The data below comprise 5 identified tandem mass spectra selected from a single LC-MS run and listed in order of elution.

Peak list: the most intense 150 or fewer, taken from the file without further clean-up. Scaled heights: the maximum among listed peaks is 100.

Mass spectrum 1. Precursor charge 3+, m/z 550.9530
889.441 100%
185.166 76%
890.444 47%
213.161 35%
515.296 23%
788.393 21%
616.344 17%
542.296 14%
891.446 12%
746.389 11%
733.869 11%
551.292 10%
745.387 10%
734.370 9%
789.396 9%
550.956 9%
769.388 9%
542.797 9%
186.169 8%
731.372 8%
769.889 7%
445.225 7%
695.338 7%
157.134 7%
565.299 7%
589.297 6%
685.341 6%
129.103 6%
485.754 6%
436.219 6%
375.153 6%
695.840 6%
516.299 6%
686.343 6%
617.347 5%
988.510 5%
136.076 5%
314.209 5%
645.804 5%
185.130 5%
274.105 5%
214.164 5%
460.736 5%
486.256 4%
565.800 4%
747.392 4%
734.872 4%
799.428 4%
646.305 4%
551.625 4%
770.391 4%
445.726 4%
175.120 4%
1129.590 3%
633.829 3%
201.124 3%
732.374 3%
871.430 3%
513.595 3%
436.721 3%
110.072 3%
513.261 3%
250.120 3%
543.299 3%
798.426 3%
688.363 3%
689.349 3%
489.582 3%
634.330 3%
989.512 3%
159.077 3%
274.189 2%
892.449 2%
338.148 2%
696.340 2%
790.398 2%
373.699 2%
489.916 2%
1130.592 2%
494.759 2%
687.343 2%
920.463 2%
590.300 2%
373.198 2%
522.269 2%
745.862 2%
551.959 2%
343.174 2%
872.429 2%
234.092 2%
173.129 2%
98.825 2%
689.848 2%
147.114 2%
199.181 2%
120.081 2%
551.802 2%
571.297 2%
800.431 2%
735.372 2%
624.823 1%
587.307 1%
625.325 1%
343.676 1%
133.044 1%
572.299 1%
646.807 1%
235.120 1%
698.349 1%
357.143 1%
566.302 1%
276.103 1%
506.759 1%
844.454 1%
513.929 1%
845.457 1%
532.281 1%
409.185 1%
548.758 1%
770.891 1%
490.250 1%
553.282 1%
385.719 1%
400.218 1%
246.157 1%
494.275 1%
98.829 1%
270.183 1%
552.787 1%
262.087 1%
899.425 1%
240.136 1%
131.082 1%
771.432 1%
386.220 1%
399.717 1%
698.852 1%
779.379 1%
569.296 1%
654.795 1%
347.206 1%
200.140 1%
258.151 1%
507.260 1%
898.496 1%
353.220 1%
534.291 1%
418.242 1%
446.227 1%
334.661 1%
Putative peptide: LAAEHPSEKVGEEVR, 0.90
Error: -0.1 ppm; Bonds covered: 11 of 14; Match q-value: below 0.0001; Observed mass: 1649.837 Da
Marked peaks: y13^2 = 733.869; prec^3 iso1 = 551.292; y13^2 iso1 = 734.370; prec^3 = 550.956; y14^2 = 769.388; y14^2 iso1 = 769.889; a2 = 157.134; y10^2 = 565.299; y5 = 589.297; b2 = 185.130; y10^2 iso1 = 565.800; y13^2 iso2 = 734.872; y7-17 = 799.428; prec^3 iso2 = 551.625; y14^2 iso2 = 770.391; y1 = 175.120; y10 = 1129.590; y11^2 = 633.829; y14^3 iso1 = 513.595; immonium H = 110.072; y14^3 = 513.261; y6 = 688.363; y13^3 = 489.582; y11^2 iso1 = 634.330; y2 = 274.189; y13^3 iso1 = 489.916; y10 iso1 = 1130.592; y5 iso1 = 590.300; b5 = 522.269; prec^3 iso3 = 551.959; y7-17 iso1 = 800.431; y13^2 iso3 = 735.372; b12^2 = 624.823; b12^2 iso1 = 625.325; y12^2 = 698.349; y10^2 iso2 = 566.302; y14^3 iso2 = 513.929; y4 = 532.281; y14^2 iso3 = 770.891; y13^3 iso2 = 490.250; y7-17^2 = 400.218; a5 = 494.275; y12^2 iso1 = 698.852
Probable second peptide in the scan: IVTGDTPATAR (2+), giving b2 = 213.161; y2 = 246.157; b3 = 314.209; y3 = 347.206; y4 = 418.242; b5 = 486.256; y5 = 515.296; b6 = 587.307; y6 = 616.344; y7 = 731.372; y8 = 788.393; y9 = 889.441; y10 = 988.510

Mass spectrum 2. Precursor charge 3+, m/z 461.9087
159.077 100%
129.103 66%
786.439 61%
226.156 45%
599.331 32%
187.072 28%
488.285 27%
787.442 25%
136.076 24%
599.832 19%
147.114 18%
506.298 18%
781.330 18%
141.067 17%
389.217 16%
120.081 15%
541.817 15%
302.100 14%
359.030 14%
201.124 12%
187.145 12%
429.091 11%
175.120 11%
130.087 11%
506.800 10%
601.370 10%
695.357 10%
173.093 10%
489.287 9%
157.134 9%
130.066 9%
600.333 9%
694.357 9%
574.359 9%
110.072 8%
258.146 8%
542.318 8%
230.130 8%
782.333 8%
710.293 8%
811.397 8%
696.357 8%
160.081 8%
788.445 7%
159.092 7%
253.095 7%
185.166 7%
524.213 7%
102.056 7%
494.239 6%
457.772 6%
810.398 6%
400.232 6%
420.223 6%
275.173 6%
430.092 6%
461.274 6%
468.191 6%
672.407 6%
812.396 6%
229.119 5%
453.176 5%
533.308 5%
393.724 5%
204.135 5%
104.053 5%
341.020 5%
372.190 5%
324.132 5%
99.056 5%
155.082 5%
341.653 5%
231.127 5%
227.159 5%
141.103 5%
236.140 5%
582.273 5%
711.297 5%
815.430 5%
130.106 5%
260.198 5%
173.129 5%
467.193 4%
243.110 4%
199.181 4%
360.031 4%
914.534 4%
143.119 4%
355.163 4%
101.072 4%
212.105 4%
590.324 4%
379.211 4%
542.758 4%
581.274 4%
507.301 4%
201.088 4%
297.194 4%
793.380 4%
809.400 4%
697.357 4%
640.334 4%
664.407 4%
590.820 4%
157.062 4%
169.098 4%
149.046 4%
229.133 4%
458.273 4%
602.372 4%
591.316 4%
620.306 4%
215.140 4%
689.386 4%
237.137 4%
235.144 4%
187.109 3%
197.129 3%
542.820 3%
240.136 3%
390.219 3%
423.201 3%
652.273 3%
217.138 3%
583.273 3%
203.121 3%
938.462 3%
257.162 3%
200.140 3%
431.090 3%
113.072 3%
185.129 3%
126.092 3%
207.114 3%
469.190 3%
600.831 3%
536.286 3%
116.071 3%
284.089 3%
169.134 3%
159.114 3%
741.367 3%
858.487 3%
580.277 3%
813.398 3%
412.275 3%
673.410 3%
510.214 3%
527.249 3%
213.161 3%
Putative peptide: DADAPKPDLSNIK, 0.99
Error: +0.1 ppm; Bonds covered: 9 of 12; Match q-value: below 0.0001; Observed mass: 1382.704 Da
Marked peaks: a2 = 159.077; y1-18 = 129.103; y7 = 786.439; y11^2 = 599.331; b2 = 187.072; y7 iso1 = 787.442; y11^2 iso1 = 599.832; y1 = 147.114; y9^2 = 506.298; y10^2 = 541.817; b3 = 302.100; y1-17 = 130.087; y9^2 iso1 = 506.800; y11^2 iso2 = 600.333; y5 = 574.359; y10^2 iso1 = 542.318; a2 iso1 = 160.081; y7 iso2 = 788.445; y8^2 = 457.772; y10-17^2 = 533.308; y7^2 = 393.724; y1-18 iso1 = 130.106; y2 = 260.198; y8 = 914.534; internal ADAP = 355.163; y11-18^2 = 590.324; y9^2 iso2 = 507.301; internal APK = 297.194; internal PDLSNI = 640.334; y11-18^2 iso1 = 590.820; y8^2 iso1 = 458.273; y11-18^2 iso2 = 591.316; y6 = 689.386; y10^2 iso2 = 542.820; y11^2 iso3 = 600.831; b3-18 = 284.089; b6-18 = 580.277; internal PDLSN = 527.249
Probable second peptide in the scan: AEDHAWAIVNQK (3+), giving b2 = 201.088; y2 = 275.173; y3 = 389.217; b4 = 453.176; y4 = 488.285; b5 = 524.213; y5 = 601.370; y6 = 672.407; b6 = 710.293; b7 = 781.330; y7 = 858.487

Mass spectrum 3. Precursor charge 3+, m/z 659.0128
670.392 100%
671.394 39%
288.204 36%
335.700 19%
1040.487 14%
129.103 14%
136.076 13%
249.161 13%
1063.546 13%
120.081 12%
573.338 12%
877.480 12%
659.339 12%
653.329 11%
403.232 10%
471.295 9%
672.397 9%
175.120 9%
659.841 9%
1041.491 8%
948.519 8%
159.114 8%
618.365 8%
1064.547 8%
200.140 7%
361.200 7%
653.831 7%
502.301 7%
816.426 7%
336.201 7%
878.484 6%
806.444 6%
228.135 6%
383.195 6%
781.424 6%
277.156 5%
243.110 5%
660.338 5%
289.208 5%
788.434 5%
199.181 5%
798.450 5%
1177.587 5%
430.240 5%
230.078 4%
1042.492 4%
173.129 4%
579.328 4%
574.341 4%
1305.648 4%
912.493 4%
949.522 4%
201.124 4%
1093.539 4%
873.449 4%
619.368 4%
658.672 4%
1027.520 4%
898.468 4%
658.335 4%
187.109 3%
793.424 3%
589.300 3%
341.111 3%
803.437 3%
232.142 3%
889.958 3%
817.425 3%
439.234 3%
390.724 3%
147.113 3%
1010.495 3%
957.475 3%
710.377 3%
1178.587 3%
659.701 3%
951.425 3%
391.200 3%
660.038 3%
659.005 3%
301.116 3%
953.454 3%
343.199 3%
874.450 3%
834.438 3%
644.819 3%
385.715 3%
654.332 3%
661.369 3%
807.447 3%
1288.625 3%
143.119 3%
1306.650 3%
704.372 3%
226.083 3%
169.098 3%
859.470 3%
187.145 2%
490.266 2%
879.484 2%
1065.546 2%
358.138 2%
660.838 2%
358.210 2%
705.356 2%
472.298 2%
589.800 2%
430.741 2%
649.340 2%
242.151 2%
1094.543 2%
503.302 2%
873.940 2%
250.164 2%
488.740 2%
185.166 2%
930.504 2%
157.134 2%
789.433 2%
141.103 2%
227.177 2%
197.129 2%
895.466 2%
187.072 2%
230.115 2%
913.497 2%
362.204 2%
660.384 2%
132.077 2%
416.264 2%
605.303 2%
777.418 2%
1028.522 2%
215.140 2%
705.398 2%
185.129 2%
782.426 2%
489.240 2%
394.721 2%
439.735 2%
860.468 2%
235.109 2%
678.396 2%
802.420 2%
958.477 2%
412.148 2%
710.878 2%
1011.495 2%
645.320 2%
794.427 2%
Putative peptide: KTQIFSTAADNQPAVDIR, 0.99
Error: -0.2 ppm; Bonds covered: 16 of 17; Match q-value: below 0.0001; Observed mass: 1974.017 Da
Marked peaks: y6 = 670.392; y6 iso1 = 671.394; y2 = 288.204; y6^2 = 335.700; b10 = 1063.546; immonium F = 120.081; y5 = 573.338; b8 = 877.480; b12^2 = 653.329; y3 = 403.232; b4 = 471.295; y6 iso2 = 672.397; y1 = 175.120; b9 = 948.519; b5 = 618.365; b10 iso1 = 1064.547; b12^2 iso1 = 653.831; y4 = 502.301; y6^2 iso1 = 336.201; b8 iso1 = 878.484; b7 = 806.444; internal PAVD = 383.195; y7-17 = 781.424; internal NQ = 243.110; y2 iso1 = 289.208; b7-18 = 788.434; y7 = 798.450; b11 = 1177.587; b8-18^2 = 430.240; internal DN = 230.078; y5 iso1 = 574.341; b12 = 1305.648; y8 = 912.493; b9 iso1 = 949.522; y16^2 = 873.449; b5 iso1 = 619.368; y9 = 1027.520; b11^2 = 589.300; y7-18^2 = 390.724; y9-17 = 1010.495; b11 iso1 = 1178.587; internal ADN = 301.116; internal TQI = 343.199; b12-17^2 = 644.819; b12^2 iso2 = 654.332; b7 iso1 = 807.447; b12-17 = 1288.625; b12 iso1 = 1306.650; internal PA = 169.098; b8-18 = 859.470; internal TQIF = 490.266; b8 iso2 = 879.484; b10 iso2 = 1065.546; internal DNQ = 358.138; b3 = 358.210; b4 iso1 = 472.298; b11^2 iso1 = 589.800; b8-18^2 iso1 = 430.741; internal QI = 242.151; y4 iso1 = 503.302; b9-18 = 930.504; b7-18 iso1 = 789.433; internal PA-28 = 141.103; y8-17 = 895.466; internal AD = 187.072; internal TQ = 230.115; y8 iso1 = 913.497; y9 iso1 = 1028.522; b6 = 705.398; y7-17 iso1 = 782.426; b7-18^2 = 394.721; b8-18 iso1 = 860.468; internal FS = 235.109; y9-17 iso1 = 1011.495; b12-17^2 iso1 = 645.320
Probable second peptide in the scan: IYSC[Carbamidomethyl]DVYAIGR (2+), giving y2 = 232.142; b2 = 277.156; y4 = 416.264; y5 = 579.328; y6 = 678.396; y7 = 793.424; y8 = 953.454; y9 = 1040.487

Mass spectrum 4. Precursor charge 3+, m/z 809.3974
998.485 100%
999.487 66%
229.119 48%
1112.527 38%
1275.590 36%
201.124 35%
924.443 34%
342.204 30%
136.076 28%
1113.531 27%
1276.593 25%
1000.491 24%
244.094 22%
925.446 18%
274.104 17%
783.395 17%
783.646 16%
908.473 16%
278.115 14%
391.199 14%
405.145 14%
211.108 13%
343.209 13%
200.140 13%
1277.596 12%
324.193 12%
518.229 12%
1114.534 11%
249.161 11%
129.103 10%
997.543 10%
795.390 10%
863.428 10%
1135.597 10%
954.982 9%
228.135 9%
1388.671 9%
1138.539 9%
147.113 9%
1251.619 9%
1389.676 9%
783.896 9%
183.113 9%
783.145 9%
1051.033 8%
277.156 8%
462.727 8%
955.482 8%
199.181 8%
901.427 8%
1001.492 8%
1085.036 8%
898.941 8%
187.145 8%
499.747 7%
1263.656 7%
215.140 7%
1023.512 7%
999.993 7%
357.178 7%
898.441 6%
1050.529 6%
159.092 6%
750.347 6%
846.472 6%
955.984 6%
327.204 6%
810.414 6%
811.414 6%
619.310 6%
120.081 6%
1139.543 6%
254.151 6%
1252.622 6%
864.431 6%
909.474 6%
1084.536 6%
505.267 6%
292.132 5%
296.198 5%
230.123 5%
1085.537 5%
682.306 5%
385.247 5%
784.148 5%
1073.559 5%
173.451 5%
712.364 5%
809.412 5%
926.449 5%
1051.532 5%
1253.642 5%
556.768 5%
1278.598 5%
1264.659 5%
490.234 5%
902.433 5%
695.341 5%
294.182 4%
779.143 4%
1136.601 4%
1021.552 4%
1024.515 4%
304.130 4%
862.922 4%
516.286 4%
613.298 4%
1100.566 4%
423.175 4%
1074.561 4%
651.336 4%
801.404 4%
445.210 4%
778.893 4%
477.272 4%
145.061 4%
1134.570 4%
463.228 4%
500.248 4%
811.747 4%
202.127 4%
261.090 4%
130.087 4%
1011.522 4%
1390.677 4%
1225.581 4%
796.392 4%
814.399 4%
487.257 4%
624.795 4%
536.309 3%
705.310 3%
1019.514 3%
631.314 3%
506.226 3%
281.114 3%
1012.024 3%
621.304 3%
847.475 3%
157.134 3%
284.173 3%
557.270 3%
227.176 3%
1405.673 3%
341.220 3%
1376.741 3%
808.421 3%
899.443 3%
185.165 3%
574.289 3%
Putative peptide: SGEMIIASETGVLDVPAEDVEHK, 0.99
Error: +0.9 ppm; Bonds covered: 12 of 22; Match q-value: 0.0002; Observed mass: 2425.170 Da
Marked peaks: y8 = 924.443; y8 iso1 = 925.446; b3 = 274.104; b4 = 405.145; b5 = 518.229; y1-18 = 129.103; y18^2 = 954.982; y10 = 1138.539; y1 = 147.113; y11 = 1251.619; y8^2 = 462.727; y18^2 iso1 = 955.482; y17^2 iso1 = 898.941; y9 = 1023.512; y17^2 = 898.441; y18^2 iso2 = 955.984; y10 iso1 = 1139.543; y11 iso1 = 1252.622; y8 iso2 = 926.449; a5 = 490.234; y9 iso1 = 1024.515; y16^2 = 862.922; b6-18 = 613.298; b2 = 145.061; y8^2 iso1 = 463.228; y1-17 = 130.087; y19^2 = 1011.522; b6 = 631.314; y19^2 iso1 = 1012.024; y2 = 284.173; y17^2 iso2 = 899.443

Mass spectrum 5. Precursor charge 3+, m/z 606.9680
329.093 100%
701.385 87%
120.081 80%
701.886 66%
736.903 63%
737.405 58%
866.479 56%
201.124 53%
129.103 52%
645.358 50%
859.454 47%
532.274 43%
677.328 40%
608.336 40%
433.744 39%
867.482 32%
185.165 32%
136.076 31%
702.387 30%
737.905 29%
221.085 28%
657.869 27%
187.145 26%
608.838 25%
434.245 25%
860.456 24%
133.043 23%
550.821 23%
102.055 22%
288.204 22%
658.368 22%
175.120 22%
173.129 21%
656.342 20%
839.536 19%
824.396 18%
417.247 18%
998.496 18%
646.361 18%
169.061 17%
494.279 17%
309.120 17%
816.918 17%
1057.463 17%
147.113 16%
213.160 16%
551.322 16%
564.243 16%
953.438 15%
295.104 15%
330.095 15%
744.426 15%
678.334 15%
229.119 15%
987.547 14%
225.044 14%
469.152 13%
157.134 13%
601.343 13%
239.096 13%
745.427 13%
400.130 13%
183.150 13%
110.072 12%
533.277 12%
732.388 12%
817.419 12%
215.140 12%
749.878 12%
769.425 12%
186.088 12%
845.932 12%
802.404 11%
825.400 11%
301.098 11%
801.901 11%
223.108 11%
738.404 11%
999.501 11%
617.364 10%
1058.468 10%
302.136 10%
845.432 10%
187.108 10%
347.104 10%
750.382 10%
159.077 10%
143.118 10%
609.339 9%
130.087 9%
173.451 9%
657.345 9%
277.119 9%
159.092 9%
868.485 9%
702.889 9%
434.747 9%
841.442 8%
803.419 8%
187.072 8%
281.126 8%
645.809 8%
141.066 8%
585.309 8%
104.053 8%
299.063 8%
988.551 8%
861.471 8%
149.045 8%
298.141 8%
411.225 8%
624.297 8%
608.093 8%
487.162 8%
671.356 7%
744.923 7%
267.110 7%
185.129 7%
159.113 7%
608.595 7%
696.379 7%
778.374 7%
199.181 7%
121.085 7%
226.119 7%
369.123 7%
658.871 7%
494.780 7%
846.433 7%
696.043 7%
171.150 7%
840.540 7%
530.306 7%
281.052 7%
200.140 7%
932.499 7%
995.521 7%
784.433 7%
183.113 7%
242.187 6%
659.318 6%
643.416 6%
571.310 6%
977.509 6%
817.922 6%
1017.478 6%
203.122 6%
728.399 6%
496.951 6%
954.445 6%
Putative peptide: EGC[Carbamidomethyl]ASVDLKDVIDELR, 0.99
Error: -0.4 ppm; Bonds covered: 14 of 15; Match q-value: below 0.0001; Observed mass: 1817.882 Da
Marked peaks: b3-18 = 329.093; y12^2 = 701.385; y12^2 iso1 = 701.886; y13^2 = 736.903; y13^2 iso1 = 737.405; y5 = 645.358; y7 = 859.454; y4 = 532.274; y12^2 iso2 = 702.387; y13^2 iso2 = 737.905; y11^2 = 657.869; y7 iso1 = 860.456; immonium C(cam) = 133.043; y9^2 = 550.821; a1 = 102.055; y2 = 288.204; y11^2 iso1 = 658.368; y1 = 175.120; y3 = 417.247; y5 iso1 = 646.361; b2-18 = 169.061; y8^2 = 494.279; y14^2 = 816.918; b10-18 = 1057.463; y9^2 iso1 = 551.322; b3-18 iso1 = 330.095; y6 = 744.426; y8 = 987.547; y6 iso1 = 745.427; b4-18 = 400.130; y4 iso1 = 533.277; y14^2 iso1 = 817.419; y15^2 iso1 = 845.932; y13^2 iso3 = 738.404; b10-18 iso1 = 1058.468; internal SVD = 302.136; y15^2 = 845.432; b3 = 347.104; a2 = 159.077; y12^2 iso3 = 702.889; y7-18 = 841.442; b2 = 187.072; y8 iso1 = 988.551; b5-18 = 487.162; y11^2 iso2 = 658.871; y8^2 iso1 = 494.780; y15^2 iso2 = 846.433; y14^2 iso2 = 817.922

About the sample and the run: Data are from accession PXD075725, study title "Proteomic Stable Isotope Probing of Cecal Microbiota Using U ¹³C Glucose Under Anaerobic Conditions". Digestion enzyme: trypsin. MS2 spectra: HCD, acquired on Orbitrap Fusion Lumos.